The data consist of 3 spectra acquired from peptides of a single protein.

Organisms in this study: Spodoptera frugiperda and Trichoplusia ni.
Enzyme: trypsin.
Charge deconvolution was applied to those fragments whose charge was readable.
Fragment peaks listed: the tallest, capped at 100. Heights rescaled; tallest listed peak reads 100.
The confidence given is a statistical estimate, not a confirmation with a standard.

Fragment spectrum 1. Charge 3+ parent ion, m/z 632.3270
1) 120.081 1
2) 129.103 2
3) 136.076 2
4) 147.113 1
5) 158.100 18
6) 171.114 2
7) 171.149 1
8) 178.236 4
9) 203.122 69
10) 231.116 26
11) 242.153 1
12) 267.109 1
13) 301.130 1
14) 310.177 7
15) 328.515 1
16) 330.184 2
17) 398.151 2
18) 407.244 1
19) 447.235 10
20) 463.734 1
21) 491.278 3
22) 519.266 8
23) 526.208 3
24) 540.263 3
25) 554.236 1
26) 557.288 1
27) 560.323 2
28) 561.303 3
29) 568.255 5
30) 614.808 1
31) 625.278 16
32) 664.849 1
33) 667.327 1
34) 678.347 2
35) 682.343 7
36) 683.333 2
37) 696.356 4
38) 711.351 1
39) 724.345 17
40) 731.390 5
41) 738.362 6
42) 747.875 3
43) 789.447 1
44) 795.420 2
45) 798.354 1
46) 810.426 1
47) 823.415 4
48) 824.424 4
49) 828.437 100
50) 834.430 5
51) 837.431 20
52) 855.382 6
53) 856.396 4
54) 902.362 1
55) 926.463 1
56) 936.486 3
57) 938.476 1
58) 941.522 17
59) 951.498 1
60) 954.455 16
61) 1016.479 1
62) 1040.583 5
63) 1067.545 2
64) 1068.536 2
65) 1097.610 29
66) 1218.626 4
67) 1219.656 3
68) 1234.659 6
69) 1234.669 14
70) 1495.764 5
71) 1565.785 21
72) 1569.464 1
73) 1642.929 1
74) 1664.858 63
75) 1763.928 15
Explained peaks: 129.103 is y1-H2O, 136.076 is immonium Y, 147.113 is y1, 171.114 is internal VA, 203.122 is a2, 231.116 is b2, 267.109 is internal EH, 301.130 is internal HY, 310.177 is y2, 330.184 is b3, 398.151 is internal MEH, 447.235 is y3, 519.266 is internal PGNLH, 560.323 is y4, 731.390 is y6, 747.875 is y13 2+, 824.424 is y15-NH3 2+, 828.437 is y7, 855.382 is b8, 926.463 is a9, 941.522 is y8, 954.455 is b9, 1040.583 is y9, 1067.545 is b10, 1097.610 is y10, 1234.669 is y11, 1565.785 is y14, 1664.858 is y15, 1763.928 is y16
Peptide call: MVVAMEHGVIPGNLHYK
Chance of being right: 99%

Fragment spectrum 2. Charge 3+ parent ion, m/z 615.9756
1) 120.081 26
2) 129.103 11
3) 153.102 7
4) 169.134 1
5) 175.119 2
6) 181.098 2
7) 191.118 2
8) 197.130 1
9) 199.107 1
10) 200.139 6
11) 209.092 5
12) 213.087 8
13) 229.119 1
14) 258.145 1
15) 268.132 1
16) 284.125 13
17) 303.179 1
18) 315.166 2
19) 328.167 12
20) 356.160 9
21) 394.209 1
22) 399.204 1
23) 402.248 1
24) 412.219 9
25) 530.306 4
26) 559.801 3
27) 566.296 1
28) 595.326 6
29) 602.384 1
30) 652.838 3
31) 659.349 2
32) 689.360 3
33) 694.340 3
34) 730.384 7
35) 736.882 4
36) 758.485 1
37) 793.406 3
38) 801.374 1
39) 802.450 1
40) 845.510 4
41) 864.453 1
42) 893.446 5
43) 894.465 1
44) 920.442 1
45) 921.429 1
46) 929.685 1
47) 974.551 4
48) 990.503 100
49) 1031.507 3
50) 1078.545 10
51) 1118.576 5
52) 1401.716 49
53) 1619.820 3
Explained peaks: 120.081 is immonium F, 175.119 is y1, 199.107 is a2, 200.139 is internal AK, 209.092 is b2-H2O, 213.087 is internal PD, 284.125 is internal APD, 303.179 is y2, 315.166 is internal DAK, 356.160 is b3-H2O, 402.248 is y3, 412.219 is internal PDAK, 530.306 is y4, 559.801 is y9 2+, 595.326 is y10 2+, 652.838 is y11 2+, 659.349 is y5, 730.384 is y6, 736.882 is y13 2+, 893.446 is y7, 990.503 is y8, 1401.716 is y12, 1619.820 is y14
Peptide call: EPFAPDAKPYAEQVQR
Chance of being right: 99%

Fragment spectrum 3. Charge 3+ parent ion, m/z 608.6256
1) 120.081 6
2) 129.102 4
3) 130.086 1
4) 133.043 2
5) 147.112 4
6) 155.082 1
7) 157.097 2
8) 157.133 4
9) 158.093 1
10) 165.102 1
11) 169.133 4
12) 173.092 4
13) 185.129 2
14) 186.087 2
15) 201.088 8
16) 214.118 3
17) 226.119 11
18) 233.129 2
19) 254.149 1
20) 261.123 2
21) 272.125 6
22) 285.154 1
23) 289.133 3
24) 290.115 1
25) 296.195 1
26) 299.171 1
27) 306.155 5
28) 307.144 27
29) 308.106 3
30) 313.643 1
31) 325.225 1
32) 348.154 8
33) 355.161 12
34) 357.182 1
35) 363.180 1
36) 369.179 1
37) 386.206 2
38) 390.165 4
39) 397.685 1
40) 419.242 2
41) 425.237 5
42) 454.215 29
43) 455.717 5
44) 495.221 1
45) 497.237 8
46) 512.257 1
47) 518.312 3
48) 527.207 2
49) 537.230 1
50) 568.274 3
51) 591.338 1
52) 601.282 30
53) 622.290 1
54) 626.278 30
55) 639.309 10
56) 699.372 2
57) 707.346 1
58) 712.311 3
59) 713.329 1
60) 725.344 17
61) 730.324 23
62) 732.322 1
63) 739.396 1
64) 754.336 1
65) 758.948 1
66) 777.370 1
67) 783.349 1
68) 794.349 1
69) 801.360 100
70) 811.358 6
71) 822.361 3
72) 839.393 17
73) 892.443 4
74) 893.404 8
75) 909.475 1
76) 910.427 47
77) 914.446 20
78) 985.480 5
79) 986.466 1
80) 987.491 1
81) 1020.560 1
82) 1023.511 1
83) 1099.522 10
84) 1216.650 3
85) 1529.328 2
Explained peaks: 120.081 is immonium F, 129.102 is a2, 130.086 is y1-NH3, 133.043 is immonium C(cam), 147.112 is y1, 157.097 is b2, 157.133 is internal AI-CO, 158.093 is internal NA-CO, 173.092 is internal AE-CO, 185.129 is internal AI, 186.087 is internal NA, 201.088 is internal AE, 214.118 is internal VN, 226.119 is internal PQ, 272.125 is b3, 285.154 is internal VNA, 289.133 is y2-H2O, 290.115 is y2-NH3, 299.171 is internal NAI, 307.144 is y2, 308.106 is internal FC[+57.0215], 348.154 is internal AEF, 355.161 is internal PQE, 369.179 is b4, 454.215 is y3, 495.221 is internal AEFF, 497.237 is b5, 568.274 is internal PQEVN, 601.282 is y4, 626.278 is b6, 639.309 is internal PQEVNA, 712.311 is y5-H2O, 725.344 is b7, 730.324 is y5, 783.349 is y6-H2O, 801.360 is y6, 822.361 is b8-NH3, 839.393 is b8, 893.404 is b9-NH3, 910.427 is b9, 914.446 is y7, 985.480 is y8, 1023.511 is b10, 1099.522 is y9
Peptide call: VGDPQEVNAIAEFFC[+57.0215]K
Chance of being right: 99%

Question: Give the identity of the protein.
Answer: Fatty acid synthase (LOC113498344, A0A7E5W0P0, Trichoplusia ni).